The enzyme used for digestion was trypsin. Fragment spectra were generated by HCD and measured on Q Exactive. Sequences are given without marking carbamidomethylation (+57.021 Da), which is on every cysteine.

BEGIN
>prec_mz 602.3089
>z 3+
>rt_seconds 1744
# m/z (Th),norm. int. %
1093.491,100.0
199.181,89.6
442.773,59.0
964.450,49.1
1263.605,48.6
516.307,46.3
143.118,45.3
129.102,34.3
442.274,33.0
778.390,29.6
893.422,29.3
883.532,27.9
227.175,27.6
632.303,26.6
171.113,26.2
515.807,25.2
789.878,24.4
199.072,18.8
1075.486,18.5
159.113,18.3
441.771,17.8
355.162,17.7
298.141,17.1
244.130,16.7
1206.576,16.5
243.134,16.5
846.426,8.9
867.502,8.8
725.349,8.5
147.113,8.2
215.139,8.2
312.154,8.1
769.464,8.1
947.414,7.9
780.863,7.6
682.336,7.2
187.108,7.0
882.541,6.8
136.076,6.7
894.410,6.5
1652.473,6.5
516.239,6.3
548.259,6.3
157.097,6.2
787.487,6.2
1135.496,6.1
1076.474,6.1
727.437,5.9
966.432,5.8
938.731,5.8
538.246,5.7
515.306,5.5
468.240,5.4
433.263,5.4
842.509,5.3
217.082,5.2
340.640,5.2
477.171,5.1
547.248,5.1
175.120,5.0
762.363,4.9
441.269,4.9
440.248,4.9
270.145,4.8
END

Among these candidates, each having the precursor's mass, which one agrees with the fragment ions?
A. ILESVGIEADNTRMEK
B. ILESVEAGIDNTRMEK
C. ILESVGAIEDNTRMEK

A; ILESVGIEADNTRMEK.

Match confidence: 99%
Assigned peaks: 129.102 y1-H2O, 143.118 int GI-CO, 147.113 y1, 157.097 int VG, 159.113 int SV-CO, 171.113 int GI, 187.108 int SV, 199.072 int ES-H2O, 199.181 a2, 215.139 int LE-CO, 217.082 int ES, 227.175 b2, 243.134 int LE, 244.130 int SVG, 538.246 y9-H2O(2+), 547.248 y9(2+), 632.303 y11(2+), 725.349 y13(2+), 778.390 y6, 780.863 y14-H2O(2+), 789.878 y14(2+), 846.426 y15(2+), 893.422 y7, 947.414 y8-NH3, 964.450 y8, 1075.486 y9-H2O, 1076.474 y9-NH3, 1093.491 y9, 1206.576 y10, 1263.605 y11